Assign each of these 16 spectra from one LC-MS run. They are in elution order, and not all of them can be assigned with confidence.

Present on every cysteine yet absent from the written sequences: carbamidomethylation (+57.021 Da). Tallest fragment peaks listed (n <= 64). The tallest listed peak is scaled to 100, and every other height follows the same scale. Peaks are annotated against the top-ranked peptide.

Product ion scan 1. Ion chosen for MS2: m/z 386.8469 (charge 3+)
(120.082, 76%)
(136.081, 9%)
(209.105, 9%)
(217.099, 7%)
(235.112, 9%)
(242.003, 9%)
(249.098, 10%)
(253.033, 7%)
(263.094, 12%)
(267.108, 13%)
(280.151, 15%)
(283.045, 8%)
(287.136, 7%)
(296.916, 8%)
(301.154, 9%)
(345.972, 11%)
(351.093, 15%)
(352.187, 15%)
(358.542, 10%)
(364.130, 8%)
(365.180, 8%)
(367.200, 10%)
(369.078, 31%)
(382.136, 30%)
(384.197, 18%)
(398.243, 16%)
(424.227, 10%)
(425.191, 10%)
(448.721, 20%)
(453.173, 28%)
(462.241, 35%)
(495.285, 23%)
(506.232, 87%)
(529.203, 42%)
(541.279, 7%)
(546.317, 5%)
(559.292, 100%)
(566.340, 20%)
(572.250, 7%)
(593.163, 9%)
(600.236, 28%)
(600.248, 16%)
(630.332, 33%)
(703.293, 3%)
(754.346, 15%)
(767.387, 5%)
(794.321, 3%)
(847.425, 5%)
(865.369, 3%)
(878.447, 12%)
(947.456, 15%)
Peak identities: 559.292 (y5) | 506.232 (y9^2) | 120.082 (imm F) | 529.203 (b4) | 462.241 (y4) | 630.332 (y6) | 382.136 (int DEH) | 600.236 (b5) | 453.173 (int DEHA) | 448.721 (y8^2) | 384.197 (y7^2) | 398.243 (y4-64) | 280.151 (y5^2) | 947.456 (y9-64) | 267.108 (int EH) | 249.098 (int EH-18) | 235.112 (a2) | 209.105 (int HA) | 365.180 (y3) | 572.250 (a5) | 767.387 (y7)
Best hit: FDEHAPPM(ox)AK (prob. 0.99)

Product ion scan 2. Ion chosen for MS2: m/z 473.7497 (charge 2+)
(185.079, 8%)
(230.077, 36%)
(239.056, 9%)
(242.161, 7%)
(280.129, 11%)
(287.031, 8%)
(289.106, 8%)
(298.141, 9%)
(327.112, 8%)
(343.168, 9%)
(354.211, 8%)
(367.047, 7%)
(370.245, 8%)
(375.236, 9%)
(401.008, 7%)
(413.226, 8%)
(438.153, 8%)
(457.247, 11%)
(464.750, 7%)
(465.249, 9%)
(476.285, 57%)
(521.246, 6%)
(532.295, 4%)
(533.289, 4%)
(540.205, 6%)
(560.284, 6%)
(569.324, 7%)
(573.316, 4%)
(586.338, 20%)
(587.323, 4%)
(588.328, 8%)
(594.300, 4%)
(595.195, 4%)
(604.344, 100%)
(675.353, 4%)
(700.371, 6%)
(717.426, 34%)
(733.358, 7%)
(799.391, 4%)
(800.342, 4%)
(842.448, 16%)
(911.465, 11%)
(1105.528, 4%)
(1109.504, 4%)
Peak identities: 604.344 (y5) | 476.285 (y4) | 230.077 (b2) | 717.426 (y6) | 586.338 (y5-18) | 375.236 (y3) | 464.750 (prec-18^2) | 587.323 (y5-17)
Best hit: DNIQTSLR (prob. 0.99)

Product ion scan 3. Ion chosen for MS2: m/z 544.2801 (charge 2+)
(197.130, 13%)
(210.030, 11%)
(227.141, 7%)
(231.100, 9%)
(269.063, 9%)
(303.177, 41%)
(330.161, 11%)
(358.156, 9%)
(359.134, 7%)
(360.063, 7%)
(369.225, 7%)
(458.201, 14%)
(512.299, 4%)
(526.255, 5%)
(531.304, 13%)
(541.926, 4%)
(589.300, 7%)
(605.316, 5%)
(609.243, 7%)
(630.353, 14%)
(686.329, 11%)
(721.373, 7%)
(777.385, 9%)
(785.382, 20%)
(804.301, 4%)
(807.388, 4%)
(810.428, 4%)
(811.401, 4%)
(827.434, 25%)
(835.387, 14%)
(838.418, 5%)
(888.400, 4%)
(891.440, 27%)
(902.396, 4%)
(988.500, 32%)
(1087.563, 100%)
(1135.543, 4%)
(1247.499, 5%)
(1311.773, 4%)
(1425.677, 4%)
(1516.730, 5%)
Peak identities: 303.177 (y2) | 988.500 (y8) | 891.440 (y7) | 827.434 (y7-64) | 785.382 (b7) | 458.201 (b4) | 630.353 (y5) | 197.130 (b2) | 777.385 (y6) | 359.134 (int PNM(ox))
Best hit: VPNM(ox)VLDQR (prob. 0.99)

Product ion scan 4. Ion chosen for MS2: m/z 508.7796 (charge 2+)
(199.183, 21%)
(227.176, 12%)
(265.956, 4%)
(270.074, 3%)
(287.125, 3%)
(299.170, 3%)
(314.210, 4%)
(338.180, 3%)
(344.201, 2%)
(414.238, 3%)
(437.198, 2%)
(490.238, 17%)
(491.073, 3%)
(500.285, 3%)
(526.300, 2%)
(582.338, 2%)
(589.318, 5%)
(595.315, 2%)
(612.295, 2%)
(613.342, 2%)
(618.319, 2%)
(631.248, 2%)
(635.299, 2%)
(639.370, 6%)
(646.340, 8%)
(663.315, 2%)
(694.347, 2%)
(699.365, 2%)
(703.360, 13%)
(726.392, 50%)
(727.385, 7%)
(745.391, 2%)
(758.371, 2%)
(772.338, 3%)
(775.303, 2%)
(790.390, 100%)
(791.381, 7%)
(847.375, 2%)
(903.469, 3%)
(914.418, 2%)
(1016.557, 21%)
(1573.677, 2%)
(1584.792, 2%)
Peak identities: 790.390 (y8) | 726.392 (y8-64) | 199.183 (a2) | 1016.557 (prec) | 490.238 (y4) | 703.360 (y7) | 227.176 (b2) | 646.340 (y6) | 727.385 (b8-18) | 589.318 (y5) | 314.210 (b3) | 903.469 (y9) | 582.338 (y6-64) | 745.391 (b8)
Best hit: LISGGVAM(ox)PR (prob. 0.99)

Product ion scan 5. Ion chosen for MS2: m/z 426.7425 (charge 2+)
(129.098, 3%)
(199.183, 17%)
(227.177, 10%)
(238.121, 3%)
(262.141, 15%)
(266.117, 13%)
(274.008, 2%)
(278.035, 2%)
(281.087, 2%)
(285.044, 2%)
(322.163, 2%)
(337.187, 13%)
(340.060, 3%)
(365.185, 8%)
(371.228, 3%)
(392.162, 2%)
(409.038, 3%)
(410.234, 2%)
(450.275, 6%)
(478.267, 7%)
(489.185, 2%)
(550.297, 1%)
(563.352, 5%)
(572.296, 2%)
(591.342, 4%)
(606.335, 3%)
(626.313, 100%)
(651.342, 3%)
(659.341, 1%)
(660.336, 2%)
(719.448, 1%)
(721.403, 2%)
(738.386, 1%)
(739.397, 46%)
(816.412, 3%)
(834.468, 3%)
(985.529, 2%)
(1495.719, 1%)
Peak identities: 626.313 (y6) | 739.397 (y7) | 199.183 (a2) | 227.177 (b2) | 371.228 (b4)
Best hit: IISGSTFK (prob. 0.75)

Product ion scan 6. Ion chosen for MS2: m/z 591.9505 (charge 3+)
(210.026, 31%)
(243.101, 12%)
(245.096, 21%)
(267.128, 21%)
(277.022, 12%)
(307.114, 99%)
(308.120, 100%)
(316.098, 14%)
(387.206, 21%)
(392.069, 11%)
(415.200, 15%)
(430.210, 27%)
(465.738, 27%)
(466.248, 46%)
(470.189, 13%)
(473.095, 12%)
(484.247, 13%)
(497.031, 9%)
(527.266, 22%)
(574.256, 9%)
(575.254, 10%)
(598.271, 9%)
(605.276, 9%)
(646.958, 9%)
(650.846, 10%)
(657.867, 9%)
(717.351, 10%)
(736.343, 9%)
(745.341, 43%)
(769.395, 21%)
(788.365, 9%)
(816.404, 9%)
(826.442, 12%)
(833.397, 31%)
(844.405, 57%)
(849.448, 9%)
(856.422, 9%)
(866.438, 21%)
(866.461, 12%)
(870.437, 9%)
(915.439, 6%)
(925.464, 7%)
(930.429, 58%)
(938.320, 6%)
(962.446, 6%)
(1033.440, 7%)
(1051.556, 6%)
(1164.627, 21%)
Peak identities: 844.405 (b8) | 745.341 (b7) | 833.397 (y7) | 430.210 (b4) | 527.266 (b5) | 769.395 (y7-64) | 415.200 (int PM(ox)AV) | 736.343 (y6)
Best hit: FGPQPM(ox)AVPPAQQM(ox)SR (prob. 0.90)

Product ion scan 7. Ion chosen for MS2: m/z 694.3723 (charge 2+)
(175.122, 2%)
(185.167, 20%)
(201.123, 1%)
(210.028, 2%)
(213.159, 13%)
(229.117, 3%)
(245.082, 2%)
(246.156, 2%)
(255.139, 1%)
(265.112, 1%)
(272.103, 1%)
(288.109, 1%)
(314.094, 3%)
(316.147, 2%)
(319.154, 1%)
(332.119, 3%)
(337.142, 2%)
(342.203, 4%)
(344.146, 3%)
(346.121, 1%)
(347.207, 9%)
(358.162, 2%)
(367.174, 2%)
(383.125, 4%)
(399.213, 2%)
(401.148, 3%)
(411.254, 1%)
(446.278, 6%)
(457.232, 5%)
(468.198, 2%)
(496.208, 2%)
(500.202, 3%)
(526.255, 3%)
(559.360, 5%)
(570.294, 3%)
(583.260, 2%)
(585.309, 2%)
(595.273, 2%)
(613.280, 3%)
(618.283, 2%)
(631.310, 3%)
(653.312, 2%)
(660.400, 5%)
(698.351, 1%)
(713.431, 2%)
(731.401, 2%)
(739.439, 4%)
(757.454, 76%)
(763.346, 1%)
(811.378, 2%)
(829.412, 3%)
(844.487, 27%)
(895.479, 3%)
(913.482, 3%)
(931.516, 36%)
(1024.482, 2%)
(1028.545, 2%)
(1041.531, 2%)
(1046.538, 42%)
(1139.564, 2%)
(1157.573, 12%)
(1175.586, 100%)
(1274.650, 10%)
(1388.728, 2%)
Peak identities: 1175.586 (y11) | 757.454 (y7) | 1046.538 (y10) | 931.516 (y9) | 844.487 (y8) | 185.167 (a2) | 213.159 (b2) | 1157.573 (y11-18) | 1274.650 (y12) | 347.207 (y3) | 446.278 (y4) | 457.232 (b4) | 559.360 (y5) | 660.400 (y6) | 739.439 (y7-18) | 342.203 (b3) | 344.146 (int VED) | 229.117 (int VE) | 613.280 (b6-18) | 526.255 (b5-18) | 175.122 (y1) | 1028.545 (y10-18) | 811.378 (b8-18) | 1041.531 (b10) | 246.156 (y2) | 201.123 (int VT)
Best hit: IVEDSSPTLVTAR (prob. 0.99)

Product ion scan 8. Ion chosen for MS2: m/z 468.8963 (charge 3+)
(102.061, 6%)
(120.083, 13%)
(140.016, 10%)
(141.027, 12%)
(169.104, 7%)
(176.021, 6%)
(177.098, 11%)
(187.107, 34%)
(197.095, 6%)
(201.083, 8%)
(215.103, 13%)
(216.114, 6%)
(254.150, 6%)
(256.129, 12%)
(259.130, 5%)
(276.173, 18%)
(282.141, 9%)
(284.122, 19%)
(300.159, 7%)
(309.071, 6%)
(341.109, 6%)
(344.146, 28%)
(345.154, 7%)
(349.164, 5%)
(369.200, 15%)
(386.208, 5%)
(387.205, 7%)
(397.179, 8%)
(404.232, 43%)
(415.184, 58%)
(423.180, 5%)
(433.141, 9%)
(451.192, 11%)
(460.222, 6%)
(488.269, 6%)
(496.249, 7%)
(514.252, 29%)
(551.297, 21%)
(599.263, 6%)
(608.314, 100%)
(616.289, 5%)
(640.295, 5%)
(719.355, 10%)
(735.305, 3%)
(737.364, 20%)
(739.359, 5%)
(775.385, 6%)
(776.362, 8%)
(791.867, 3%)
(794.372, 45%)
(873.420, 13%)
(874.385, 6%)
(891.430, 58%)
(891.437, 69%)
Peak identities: 608.314 (y5) | 891.430 (y8) | 415.184 (b4) | 794.372 (y7) | 404.232 (y3) | 187.107 (a2) | 514.252 (b5) | 344.146 (b3) | 551.297 (y4) | 737.364 (y6) | 120.083 (imm F) | 215.103 (b2) | 873.420 (y8-18) | 719.355 (y6-18) | 397.179 (b4-18) | 776.362 (y7-18) | 496.249 (b5-18) | 387.205 (y3-17) | 300.159 (int VEA) | 197.095 (b2-18) | 254.150 (int VPG) | 386.208 (y3-18)
Best hit: DVEAVPGEGFQTR (prob. 0.99)

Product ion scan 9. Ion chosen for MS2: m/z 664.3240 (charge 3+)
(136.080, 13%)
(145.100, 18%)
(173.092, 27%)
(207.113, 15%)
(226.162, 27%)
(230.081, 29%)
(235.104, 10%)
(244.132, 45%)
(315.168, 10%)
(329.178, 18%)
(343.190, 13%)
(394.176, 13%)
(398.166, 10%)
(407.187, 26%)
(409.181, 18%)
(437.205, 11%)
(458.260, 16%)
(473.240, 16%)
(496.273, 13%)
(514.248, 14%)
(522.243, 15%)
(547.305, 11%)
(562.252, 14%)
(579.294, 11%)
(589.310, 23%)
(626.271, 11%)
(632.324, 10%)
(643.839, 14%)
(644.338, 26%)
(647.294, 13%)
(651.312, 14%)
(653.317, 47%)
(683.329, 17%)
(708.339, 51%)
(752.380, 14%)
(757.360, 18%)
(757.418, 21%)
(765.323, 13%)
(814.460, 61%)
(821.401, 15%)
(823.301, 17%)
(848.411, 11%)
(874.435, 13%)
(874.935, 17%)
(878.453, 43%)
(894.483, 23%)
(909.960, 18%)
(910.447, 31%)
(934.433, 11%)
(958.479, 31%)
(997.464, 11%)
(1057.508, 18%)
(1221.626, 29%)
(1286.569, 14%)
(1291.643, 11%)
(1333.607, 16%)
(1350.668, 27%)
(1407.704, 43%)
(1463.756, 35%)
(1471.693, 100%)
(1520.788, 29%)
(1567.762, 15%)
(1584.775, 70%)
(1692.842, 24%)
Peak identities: 1471.693 (y13) | 1584.775 (y14) | 708.339 (y6) | 244.132 (b3) | 1407.704 (y13-64) | 958.479 (y8) | 1520.788 (y14-64) | 173.092 (b2) | 644.338 (y6-64) | 407.187 (b4) | 894.483 (y8-64) | 757.418 (y7-64) | 909.960 (y16^2) | 874.935 (y15^2+i) | 1567.762 (y14-17) | 651.312 (y5) | 874.435 (y15^2) | 934.433 (b9)
Best hit: TAAYIGQNDVHIGEM(ox)TVR (prob. 0.90)

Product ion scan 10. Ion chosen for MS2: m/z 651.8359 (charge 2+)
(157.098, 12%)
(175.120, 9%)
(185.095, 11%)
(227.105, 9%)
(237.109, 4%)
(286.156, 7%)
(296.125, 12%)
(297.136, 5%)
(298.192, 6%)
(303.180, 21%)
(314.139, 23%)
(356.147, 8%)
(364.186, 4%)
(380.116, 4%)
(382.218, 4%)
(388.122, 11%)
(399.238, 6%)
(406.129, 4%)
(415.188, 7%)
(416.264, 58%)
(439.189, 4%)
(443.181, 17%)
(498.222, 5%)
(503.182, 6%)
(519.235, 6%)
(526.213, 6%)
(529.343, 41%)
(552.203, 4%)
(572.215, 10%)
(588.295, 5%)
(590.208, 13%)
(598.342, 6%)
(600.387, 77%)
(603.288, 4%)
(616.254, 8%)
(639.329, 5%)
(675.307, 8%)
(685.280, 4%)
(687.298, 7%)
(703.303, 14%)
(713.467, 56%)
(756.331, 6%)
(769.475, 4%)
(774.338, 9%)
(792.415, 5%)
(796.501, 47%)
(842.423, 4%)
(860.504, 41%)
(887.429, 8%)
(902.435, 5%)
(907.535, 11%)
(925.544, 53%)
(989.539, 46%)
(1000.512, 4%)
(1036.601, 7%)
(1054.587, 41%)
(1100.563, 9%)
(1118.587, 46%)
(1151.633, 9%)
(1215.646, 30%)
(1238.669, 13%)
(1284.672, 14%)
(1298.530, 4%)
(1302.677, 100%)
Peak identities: 1302.677 (prec) | 600.387 (y5) | 416.264 (y3) | 713.467 (y6) | 1118.587 (y9) | 989.539 (y8) | 529.343 (y4) | 860.504 (y7) | 1215.646 (y10) | 314.139 (b3) | 303.180 (y2) | 443.181 (b4) | 703.303 (b6) | 590.208 (b5) | 157.098 (a2) | 296.125 (b3-18) | 388.122 (int EEM(ox)-18) | 185.095 (b2) | 572.215 (b5-18) | 1100.563 (y9-18) | 774.338 (b7) | 175.120 (y1) | 227.105 (int PE) | 887.429 (b8) | 675.307 (a6) | 356.147 (int PEE) | 415.188 (a4) | 286.156 (y2-17) | 399.238 (y3-17) | 756.331 (b7-18) | 503.182 (int PEEM(ox)) | 1000.512 (b9) | 406.129 (int EEM(ox)) | 685.280 (b6-18)
Best hit: SPEEM(ox)LAILQR (prob. 0.99)

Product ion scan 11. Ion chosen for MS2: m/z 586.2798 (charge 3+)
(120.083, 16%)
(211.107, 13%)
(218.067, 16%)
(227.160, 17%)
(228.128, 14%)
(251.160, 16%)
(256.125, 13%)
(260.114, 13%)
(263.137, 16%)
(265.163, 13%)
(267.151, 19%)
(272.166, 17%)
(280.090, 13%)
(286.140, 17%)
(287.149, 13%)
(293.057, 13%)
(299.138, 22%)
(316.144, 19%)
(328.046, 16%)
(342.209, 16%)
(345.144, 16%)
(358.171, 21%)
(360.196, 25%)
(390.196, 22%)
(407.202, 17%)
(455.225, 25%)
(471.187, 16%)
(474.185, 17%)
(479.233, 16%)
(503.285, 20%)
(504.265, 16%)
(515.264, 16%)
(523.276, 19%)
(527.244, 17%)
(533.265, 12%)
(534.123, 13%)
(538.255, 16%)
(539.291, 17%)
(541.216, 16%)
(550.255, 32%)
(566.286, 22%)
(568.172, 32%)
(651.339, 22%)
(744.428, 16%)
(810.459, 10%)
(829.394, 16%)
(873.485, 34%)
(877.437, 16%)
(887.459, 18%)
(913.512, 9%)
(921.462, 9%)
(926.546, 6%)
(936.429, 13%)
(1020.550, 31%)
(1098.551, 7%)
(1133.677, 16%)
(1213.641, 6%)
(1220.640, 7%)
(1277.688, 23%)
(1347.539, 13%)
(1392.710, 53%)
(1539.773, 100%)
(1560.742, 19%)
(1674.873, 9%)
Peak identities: 1539.773 (y13) | 1392.710 (y12) | 873.485 (y7) | 1020.550 (y8) | 1277.688 (y11) | 503.285 (y4) | 744.428 (y6) | 120.083 (imm F) | 1220.640 (y10)
Best hit: GCFDGSLFEQIAKER (prob. 0.99)

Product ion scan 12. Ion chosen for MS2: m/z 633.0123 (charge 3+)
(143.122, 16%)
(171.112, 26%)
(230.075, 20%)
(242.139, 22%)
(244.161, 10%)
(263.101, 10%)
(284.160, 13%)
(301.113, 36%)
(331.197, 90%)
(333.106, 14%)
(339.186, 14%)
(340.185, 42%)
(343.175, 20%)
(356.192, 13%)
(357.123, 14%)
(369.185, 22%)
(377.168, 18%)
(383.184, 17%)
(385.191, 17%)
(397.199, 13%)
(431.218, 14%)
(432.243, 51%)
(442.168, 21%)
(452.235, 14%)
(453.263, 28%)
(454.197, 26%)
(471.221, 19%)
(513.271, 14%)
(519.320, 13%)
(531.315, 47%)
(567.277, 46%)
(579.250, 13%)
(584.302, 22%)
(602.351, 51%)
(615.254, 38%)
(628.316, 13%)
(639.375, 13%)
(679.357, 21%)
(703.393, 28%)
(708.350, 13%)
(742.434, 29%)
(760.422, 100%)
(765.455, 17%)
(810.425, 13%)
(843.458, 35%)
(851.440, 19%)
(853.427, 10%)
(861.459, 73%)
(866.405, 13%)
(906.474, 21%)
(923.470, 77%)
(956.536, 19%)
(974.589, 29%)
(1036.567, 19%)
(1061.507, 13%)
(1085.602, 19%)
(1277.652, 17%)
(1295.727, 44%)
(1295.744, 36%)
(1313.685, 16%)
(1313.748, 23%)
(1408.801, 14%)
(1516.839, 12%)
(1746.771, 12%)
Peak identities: 760.422 (y8) | 331.197 (y3) | 923.470 (b9) | 861.459 (y9) | 432.243 (y4) | 602.351 (y6) | 531.315 (y5) | 567.277 (b6-17) | 1295.727 (y13-18) | 340.185 (int PLE) | 301.113 (int AND) | 843.458 (y9-18) | 703.393 (y7) | 454.197 (b5-17) | 171.112 (b2) | 1313.748 (y13) | 584.302 (b6) | 906.474 (b9-17) | 230.075 (int ND) | 1036.567 (b10) | 471.221 (b5) | 956.536 (y10-18) | 1085.602 (y11-18) | 1277.652 (b13-18) | 1408.801 (y14-18) | 356.192 (b4)
Best hit: GLANDLPLELTGTAVTPSK (prob. 0.99)

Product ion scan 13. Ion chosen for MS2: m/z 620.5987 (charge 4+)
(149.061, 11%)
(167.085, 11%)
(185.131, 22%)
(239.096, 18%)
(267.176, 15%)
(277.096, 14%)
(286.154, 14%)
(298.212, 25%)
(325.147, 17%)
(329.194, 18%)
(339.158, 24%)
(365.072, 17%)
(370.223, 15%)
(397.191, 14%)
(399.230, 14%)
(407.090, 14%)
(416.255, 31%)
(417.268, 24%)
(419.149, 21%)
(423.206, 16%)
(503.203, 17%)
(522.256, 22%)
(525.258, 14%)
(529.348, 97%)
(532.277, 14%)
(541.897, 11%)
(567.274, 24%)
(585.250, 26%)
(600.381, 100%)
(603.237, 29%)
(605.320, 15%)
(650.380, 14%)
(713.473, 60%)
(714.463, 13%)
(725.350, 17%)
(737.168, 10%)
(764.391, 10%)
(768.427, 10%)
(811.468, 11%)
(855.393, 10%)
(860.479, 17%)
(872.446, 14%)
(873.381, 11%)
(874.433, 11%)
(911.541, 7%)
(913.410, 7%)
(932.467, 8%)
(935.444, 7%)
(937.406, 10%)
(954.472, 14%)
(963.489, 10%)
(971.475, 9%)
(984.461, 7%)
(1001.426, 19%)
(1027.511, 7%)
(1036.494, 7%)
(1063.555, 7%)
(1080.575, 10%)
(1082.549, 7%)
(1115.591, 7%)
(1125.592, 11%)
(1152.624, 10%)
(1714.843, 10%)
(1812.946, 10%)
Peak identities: 600.381 (y5) | 529.348 (y4) | 713.473 (y6) | 416.255 (y3) | 298.212 (b3) | 185.131 (b2) | 286.154 (y2-17) | 399.230 (y3-17) | 650.380 (b6-17) | 1080.575 (b20-17^2) | 1812.946 (y16)
Best hit: IALLQQVEGPKSPEEM(ox)LAILQR (prob. 0.90)

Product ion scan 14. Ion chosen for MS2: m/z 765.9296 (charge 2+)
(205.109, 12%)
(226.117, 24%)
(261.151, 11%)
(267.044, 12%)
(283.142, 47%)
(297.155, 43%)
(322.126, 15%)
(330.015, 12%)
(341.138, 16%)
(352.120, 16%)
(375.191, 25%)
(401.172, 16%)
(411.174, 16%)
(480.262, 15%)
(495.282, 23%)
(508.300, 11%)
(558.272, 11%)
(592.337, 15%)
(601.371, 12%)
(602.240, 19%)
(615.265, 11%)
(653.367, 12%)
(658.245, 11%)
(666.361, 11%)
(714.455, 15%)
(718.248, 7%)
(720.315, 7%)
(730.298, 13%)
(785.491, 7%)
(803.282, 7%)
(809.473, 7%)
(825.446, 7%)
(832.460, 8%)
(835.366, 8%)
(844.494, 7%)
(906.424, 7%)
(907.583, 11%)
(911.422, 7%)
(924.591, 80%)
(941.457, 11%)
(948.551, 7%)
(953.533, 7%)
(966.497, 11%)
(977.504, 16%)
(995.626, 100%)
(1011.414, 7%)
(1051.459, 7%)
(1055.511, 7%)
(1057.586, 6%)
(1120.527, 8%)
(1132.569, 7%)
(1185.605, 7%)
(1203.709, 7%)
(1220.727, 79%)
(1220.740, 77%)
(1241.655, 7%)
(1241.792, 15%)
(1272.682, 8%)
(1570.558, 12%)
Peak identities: 995.626 (y9) | 924.591 (y8) | 1220.740 (y11) | 283.142 (a2) | 297.155 (int PQA) | 714.455 (y6) | 601.371 (y5) | 1203.709 (y11-17)
Best hit: YFPQAPILLLNNK (prob. 0.99)

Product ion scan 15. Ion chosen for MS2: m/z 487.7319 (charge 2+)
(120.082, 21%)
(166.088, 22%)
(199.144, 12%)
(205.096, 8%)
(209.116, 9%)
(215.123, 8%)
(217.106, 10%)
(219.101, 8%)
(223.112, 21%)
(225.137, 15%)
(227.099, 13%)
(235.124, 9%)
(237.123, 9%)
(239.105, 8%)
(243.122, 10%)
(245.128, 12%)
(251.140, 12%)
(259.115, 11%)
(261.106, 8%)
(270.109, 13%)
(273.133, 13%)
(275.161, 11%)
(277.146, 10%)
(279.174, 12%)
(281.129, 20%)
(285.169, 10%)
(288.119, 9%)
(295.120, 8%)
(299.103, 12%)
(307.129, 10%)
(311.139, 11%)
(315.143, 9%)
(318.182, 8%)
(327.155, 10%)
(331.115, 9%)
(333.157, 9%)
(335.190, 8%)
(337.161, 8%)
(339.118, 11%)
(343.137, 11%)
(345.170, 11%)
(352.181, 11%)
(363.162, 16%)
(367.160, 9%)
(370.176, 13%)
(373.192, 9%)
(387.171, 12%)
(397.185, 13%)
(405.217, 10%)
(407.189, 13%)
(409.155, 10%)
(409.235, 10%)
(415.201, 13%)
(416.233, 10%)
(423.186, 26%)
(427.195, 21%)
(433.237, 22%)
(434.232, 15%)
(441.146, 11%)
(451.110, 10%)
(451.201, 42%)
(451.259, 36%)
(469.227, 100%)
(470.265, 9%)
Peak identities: 166.088 (y1) | 120.082 (imm F) | 223.112 (y2) | 370.176 (y3) | 270.109 (b3-18) | 288.119 (b3) | 205.096 (y2-18)
Best hit: ASEIGFFGF (prob. 0.45) / ASELGFFGF (prob. 0.45)
These differ only by I and L, which have the same mass.

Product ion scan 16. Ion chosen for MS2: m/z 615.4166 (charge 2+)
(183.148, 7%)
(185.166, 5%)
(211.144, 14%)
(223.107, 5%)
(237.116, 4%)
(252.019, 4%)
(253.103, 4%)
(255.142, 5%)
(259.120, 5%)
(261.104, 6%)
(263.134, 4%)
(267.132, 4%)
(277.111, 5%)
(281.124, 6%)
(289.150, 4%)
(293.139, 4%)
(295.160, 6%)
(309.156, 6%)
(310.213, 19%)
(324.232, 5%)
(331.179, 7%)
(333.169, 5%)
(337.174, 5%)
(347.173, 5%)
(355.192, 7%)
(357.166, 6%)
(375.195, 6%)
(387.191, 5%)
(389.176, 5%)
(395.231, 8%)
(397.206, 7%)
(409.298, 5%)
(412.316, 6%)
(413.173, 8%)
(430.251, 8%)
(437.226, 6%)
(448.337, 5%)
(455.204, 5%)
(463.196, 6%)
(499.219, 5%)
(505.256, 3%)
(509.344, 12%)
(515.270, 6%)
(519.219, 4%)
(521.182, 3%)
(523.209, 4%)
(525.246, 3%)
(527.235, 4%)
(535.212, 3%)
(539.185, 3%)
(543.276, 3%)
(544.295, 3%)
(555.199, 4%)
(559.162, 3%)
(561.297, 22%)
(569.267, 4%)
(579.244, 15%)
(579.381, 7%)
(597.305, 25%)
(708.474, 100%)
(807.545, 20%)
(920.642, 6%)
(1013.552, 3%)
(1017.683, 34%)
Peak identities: 708.474 (y6) | 1017.683 (y9) | 807.545 (y7) | 310.213 (b3) | 509.344 (y9^2) | 920.642 (y8) | 185.166 (a2) | 255.142 (y2-17)
Best hit: VLPLVPLLIPR (prob. 0.90)

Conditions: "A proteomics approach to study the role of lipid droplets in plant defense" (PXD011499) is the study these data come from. The sample material stems from Arabidopsis thaliana. The study asks whether lipid droplets take part in plant immunity. Lipid droplets were isolated from Arabidopsis leaves infected with Pseudomonas syringae pv. tomato DC3000 avrRpm1 (24 h and 72 h) and from senescent leaves, and their proteomes were analysed. Only one run is deposited. Recorded for this sample: material: leaf lipid droplets. Digestion enzyme: trypsin. For these measurements the instrument was TripleTOF 5600.